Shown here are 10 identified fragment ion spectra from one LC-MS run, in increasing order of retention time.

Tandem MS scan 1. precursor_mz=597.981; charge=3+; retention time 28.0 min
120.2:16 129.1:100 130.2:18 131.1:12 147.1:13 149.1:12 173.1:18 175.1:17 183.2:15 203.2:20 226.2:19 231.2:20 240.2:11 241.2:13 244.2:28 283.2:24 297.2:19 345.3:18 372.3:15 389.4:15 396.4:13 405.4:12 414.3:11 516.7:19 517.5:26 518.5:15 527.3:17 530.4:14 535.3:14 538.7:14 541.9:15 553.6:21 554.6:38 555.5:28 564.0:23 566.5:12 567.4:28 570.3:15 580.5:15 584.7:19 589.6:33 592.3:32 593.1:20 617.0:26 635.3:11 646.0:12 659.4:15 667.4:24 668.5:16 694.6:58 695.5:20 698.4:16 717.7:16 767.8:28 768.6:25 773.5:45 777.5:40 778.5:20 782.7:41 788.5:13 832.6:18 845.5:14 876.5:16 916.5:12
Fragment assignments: {"y13²⁺": 694.6, "y7": 777.5, "y11²⁺": 589.6, "p-H2O³⁺": 592.3, "y14²⁺": 767.8, "y7 isotope": 778.5, "b3²⁺": 203.2, "y15²⁺": 832.6, "y1": 175.1, "y8": 876.5, "b6-H2O": 698.4, "imm(F)": 120.2, "b11²⁺ or y11-H2O²⁺": 580.5, "y7²⁺": 389.4, "y10²⁺": 538.7, "b7": 845.5, "b8": 916.5, "y12²⁺": 646.0, "b2-H2O": 240.2}
Top hit: KEFPITEAVGSDKTNR
Posterior probability: 0.99
Bonds covered: 10 of 15
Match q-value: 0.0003
Order not shown by the fragments: G10-N15

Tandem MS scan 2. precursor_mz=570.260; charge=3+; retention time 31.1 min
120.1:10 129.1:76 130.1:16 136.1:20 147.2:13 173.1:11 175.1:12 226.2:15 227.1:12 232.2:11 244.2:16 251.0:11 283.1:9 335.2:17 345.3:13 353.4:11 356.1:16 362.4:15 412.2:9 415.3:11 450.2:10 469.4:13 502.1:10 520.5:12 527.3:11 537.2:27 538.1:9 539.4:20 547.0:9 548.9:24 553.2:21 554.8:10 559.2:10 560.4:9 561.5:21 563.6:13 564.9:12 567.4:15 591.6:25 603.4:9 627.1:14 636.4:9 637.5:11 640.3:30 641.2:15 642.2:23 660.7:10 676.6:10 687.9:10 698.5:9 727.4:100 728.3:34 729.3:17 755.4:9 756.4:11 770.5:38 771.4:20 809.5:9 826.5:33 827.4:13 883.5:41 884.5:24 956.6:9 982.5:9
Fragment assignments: {"y7": 727.4, "b8": 883.5, "b7": 770.5, "y7 isotope": 728.3, "y8": 826.5, "y6": 640.3, "y5": 537.2, "b8 isotope": 884.5, "b7 isotope": 771.4, "y3": 335.2, "y6 isotope": 641.2, "y8 isotope": 827.4, "y1": 175.1, "y2": 232.2, "b4": 415.3, "y4": 450.2, "b13²⁺": 687.9, "b9": 982.5, "y5 isotope": 538.1}
Top hit: KTGQPEELVSCSDCGR
Posterior probability: 0.90

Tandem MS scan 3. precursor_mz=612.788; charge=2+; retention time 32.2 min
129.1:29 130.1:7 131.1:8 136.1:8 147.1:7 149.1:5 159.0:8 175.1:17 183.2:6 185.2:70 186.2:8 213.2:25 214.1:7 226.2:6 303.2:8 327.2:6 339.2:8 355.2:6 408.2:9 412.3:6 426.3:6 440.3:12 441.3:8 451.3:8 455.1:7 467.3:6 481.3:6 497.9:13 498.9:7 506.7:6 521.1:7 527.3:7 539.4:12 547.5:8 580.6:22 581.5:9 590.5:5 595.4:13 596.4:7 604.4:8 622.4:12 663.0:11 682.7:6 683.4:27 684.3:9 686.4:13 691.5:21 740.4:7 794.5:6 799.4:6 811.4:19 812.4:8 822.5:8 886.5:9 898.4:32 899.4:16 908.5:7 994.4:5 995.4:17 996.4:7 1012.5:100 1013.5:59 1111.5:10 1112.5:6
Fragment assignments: {"y8": 1012.5, "a2": 185.2, "y8 isotope": 1013.5, "y7": 898.4, "y5": 683.4, "b2": 213.2, "y6": 811.4, "y8-NH3": 995.4, "y1": 175.1, "y7 isotope": 899.4, "y8-H2O²⁺": 497.9, "y9": 1111.5, "y5 isotope": 684.3, "y6 isotope": 812.4, "y9-H2O²⁺": 547.5, "y3": 451.3, "y8-NH3 isotope": 996.4, "b3": 327.2, "y6-NH3": 794.5, "y8²⁺": 506.7, "y9 isotope": 1112.5, "y8-H2O": 994.4}
Top hit: LVNSQCEFER
Posterior probability: 0.90

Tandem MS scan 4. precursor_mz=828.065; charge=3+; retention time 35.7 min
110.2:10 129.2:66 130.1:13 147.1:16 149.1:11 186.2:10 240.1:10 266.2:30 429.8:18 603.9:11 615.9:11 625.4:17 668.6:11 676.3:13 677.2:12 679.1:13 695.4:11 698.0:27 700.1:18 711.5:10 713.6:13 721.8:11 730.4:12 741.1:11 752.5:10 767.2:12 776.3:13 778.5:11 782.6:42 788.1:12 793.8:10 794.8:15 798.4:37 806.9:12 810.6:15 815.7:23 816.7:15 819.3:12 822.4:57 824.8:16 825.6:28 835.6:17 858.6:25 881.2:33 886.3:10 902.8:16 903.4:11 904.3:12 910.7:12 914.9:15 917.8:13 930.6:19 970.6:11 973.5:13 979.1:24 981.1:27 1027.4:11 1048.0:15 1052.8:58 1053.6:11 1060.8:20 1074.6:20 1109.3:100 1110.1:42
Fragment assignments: {"y18²⁺": 1109.3, "y1-H2O": 129.2, "y17²⁺": 1052.8, "p-H2O³⁺": 822.4, "y19³⁺": 782.6, "b2": 266.2, "y16²⁺": 979.1, "b17²⁺": 1060.8, "b15-H2O²⁺": 930.6, "y7": 835.6, "y10²⁺": 625.4, "b13²⁺": 824.8, "y1": 147.1, "y15²⁺": 914.9, "b6": 711.5, "imm(H)": 110.2, "y14²⁺": 886.3}
Top hit: HKLFQGYETEEREETELSEK
Posterior probability: 0.90
Bonds covered: 10 of 19
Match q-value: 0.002
Order not shown by the fragments: Y7-E10, E11-E13, E14-L17, S18-E19

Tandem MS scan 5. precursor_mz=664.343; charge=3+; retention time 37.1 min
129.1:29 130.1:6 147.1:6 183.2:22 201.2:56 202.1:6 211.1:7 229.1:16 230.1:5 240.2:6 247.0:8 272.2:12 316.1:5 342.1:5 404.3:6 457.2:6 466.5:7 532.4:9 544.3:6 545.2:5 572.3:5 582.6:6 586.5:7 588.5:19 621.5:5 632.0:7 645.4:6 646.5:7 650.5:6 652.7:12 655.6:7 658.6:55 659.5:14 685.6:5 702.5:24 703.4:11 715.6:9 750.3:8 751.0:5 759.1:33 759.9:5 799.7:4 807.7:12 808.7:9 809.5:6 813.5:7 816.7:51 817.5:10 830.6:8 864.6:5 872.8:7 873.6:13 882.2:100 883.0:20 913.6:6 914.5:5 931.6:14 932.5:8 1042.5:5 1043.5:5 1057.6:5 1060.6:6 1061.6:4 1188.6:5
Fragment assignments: {"y15²⁺": 882.2, "a2": 201.2, "p-H2O³⁺": 658.6, "y14²⁺": 816.7, "y13²⁺": 759.1, "y1-H2O": 129.1, "y6": 702.5, "y15³⁺": 588.5, "b2": 229.1, "y14-H2O²⁺": 807.7, "y6 isotope": 703.4, "y4": 532.4, "y12²⁺": 715.6, "y7": 830.6, "b2-H2O": 211.1, "y1": 147.1, "b5-H2O": 544.3, "y3": 404.3, "b3-H2O": 342.1, "b9-H2O": 1042.5, "y10": 1188.6}
Top hit: EVMDSLKQETQGLQKEK
Posterior probability: 0.99
Bonds covered: 10 of 16
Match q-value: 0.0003
Order not shown by the fragments: E1-V2, L6-K7, Q8-T10, G12-L13, K15-E16

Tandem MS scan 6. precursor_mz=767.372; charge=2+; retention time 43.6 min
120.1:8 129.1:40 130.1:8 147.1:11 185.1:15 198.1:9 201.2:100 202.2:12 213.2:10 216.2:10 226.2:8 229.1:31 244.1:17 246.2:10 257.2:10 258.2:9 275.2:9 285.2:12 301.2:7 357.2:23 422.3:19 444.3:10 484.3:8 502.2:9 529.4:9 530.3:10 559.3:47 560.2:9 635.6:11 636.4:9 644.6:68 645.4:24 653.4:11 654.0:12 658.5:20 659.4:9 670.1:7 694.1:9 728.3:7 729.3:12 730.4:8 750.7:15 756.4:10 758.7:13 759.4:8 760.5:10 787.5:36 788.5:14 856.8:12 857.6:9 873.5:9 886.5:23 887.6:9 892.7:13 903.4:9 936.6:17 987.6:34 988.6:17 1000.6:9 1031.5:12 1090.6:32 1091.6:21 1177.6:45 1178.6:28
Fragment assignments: {"a2": 201.2, "y11-H2O²⁺": 644.6, "y4": 559.3, "y10": 1177.6, "y1-H2O": 129.1, "y6": 787.5, "y8": 987.6, "y9": 1090.6, "b2": 229.1, "y10 isotope": 1178.6, "b3": 357.2, "y7": 886.5, "y9 isotope": 1091.6, "y5": 658.5, "y3": 422.3, "y8 isotope": 988.6, "y6 isotope": 788.5, "b7-H2O": 729.3, "y11²⁺": 653.4, "y1": 147.1, "y2-H2O": 257.2, "b4": 444.3, "b5-NH3": 530.3, "y7 isotope": 887.6, "y5 isotope": 659.4, "y4 isotope": 560.2, "y2": 275.2, "imm(F)": 120.1}
Top hit: DIQSCTVEVHFQK
Posterior probability: 0.90

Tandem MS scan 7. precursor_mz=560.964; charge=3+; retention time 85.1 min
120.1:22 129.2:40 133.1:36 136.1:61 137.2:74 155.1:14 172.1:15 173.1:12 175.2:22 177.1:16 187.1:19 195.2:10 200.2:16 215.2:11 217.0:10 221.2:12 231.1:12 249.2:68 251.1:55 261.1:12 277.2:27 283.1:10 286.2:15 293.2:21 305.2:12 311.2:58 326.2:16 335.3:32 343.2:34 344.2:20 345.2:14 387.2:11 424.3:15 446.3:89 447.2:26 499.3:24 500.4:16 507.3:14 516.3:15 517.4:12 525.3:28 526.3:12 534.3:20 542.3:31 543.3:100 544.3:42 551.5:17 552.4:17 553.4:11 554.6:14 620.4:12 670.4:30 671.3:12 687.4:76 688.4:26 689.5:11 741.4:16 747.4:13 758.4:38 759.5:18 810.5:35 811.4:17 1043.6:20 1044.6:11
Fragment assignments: {"y4": 446.3, "y6": 687.4, "a2": 249.2, "imm(Y)": 136.1, "y7": 758.4, "b7": 810.5, "y3": 343.2, "y5-NH3": 542.3, "b4": 525.3, "b2": 277.2, "y6 isotope": 688.4, "y4 isotope": 447.2, "imm(F)": 120.1, "y1": 175.2, "y10": 1043.6, "b7 isotope": 811.4, "y7-NH3": 741.4, "y3-NH3": 326.2, "y3²⁺": 172.1, "b3": 424.3, "b4-H2O": 507.3, "b4 isotope": 526.3, "b5-H2O or y12-H2O²⁺": 620.4, "y10 isotope": 1044.6}
Top hit: YIFTLGDIAQLCPAR
Posterior probability: 0.90

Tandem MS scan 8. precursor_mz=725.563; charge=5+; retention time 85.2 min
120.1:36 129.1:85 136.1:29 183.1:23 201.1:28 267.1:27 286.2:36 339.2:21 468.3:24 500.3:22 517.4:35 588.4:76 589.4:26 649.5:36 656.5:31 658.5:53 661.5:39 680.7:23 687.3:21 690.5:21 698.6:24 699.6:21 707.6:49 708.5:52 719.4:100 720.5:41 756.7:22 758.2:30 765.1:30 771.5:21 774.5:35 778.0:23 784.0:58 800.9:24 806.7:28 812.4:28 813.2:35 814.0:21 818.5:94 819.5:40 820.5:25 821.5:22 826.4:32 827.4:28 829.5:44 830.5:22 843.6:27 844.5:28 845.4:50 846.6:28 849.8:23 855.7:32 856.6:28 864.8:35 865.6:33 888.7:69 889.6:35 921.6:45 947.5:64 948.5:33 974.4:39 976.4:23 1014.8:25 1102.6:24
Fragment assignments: {"y7": 719.4, "y8": 818.5, "y1-H2O": 129.1, "y6": 588.4, "y9": 947.5, "b20³⁺": 784.0, "b11²⁺": 658.5, "b16²⁺": 921.6, "b14²⁺": 829.5, "y7 isotope": 720.5, "y8 isotope": 819.5, "y5": 517.4, "y9 isotope": 948.5, "b22³⁺": 855.7, "y18³⁺": 656.5, "b13²⁺": 765.1, "imm(Y)": 136.1, "y2-NH3": 201.1, "b2": 267.1, "y6 isotope": 589.4, "y5-NH3": 500.3}
Top hit: EHTSYKQQLEAVNEAIKSYESQIEVMAAEVAK
Posterior probability: 0.90
Bonds covered: 12 of 31
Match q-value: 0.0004
Order not shown by the fragments: E1-H2, T3-A11, V12-N13, A15-I16, K17-E20, S21-Q22, A28-K32

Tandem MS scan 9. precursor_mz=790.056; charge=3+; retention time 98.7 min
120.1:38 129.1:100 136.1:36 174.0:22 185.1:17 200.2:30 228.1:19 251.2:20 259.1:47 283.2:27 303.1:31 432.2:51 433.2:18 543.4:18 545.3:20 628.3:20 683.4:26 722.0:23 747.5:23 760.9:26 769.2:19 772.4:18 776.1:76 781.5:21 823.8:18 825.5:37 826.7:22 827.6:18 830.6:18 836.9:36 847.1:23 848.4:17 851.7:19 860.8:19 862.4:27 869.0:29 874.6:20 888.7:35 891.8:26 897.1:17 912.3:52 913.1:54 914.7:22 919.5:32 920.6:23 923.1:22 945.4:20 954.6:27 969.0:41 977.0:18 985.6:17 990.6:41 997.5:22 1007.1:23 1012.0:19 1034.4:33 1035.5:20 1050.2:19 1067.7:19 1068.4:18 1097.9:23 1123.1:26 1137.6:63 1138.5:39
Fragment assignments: {"y14²⁺": 776.1, "y10": 1137.6, "y17²⁺": 912.3, "b3": 432.2, "y18²⁺": 969.0, "y9": 990.6, "y10 isotope": 1138.5, "imm(F)": 120.1, "y15²⁺ or b15²⁺": 825.5, "y8": 919.5, "b2": 303.1, "y16²⁺": 869.0, "b14²⁺": 760.9, "y8 isotope": 920.6, "b20²⁺ or y20²⁺": 1097.9, "y13²⁺": 747.5, "b1": 174.0, "b4": 545.3, "b3 isotope": 433.2, "y7": 848.4}
Top hit: [+42.0106]-MEELSSVGEQVFAAECILSKR
Posterior probability: 0.90

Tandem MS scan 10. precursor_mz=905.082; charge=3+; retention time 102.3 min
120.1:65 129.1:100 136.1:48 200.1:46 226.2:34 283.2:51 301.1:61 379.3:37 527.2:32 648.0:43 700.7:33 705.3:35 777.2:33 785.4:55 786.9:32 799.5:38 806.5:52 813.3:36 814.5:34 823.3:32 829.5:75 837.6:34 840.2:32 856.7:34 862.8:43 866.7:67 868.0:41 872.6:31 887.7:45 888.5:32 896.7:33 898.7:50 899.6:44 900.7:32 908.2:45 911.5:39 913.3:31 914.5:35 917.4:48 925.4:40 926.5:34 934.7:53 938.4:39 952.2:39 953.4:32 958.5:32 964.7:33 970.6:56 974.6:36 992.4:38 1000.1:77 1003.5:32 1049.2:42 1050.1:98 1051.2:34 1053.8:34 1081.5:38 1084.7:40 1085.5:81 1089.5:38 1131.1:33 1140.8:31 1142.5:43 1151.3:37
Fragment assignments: {"y17²⁺": 1000.1, "y7": 829.5, "b3": 301.1, "y16²⁺": 934.7, "b9": 917.4, "imm(Y)": 136.1, "y9 or b11": 1089.5, "y3": 379.3, "y13²⁺ or b15²⁺": 813.3, "y8": 958.5}
Top hit: EGNIMAVMATAMYLQMEHVVDTCR
Posterior probability: 0.90

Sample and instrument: Taxonomy: Homo sapiens. Immunoprecipitated proteins digested on beads; peptides on PepMap C18 trap and 50 cm PepMap C18 column, 4-32% ACN 90 min gradient; Orbitrap Fusion or Fusion Lumos, HCD fragmentation, ion-trap MS2, data-dependent acquisition. The sample: extract: on-bead tryptic digest of immunoprecipitate; method: Orbitrap Fusion. Enzymatic digestion was performed using trypsin. Fragmentation: HCD. Low-resolution MS/MS; allow 0.5 m/z on fragment masses.